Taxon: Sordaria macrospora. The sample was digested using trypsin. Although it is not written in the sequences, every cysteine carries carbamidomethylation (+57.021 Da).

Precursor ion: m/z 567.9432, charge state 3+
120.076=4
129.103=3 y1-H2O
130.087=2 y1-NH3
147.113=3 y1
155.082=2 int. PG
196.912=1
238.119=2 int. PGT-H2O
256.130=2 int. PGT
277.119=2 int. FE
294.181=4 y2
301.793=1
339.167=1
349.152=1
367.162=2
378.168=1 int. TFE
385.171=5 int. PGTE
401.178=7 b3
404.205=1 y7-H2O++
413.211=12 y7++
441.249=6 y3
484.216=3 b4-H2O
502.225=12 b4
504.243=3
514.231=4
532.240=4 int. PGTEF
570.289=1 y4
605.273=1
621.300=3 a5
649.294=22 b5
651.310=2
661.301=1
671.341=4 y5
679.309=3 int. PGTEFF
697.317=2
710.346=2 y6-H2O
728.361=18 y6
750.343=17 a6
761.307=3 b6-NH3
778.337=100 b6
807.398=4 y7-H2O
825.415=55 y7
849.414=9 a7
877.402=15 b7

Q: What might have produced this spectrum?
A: REDTFEVPGTEFFK - 99%

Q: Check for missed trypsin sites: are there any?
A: Count: 1. Location: after R1.

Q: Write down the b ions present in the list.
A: b3, b4, b5, b6 and b7.

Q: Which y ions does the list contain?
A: y1, y2, y3, y4, y5, y6 and y7.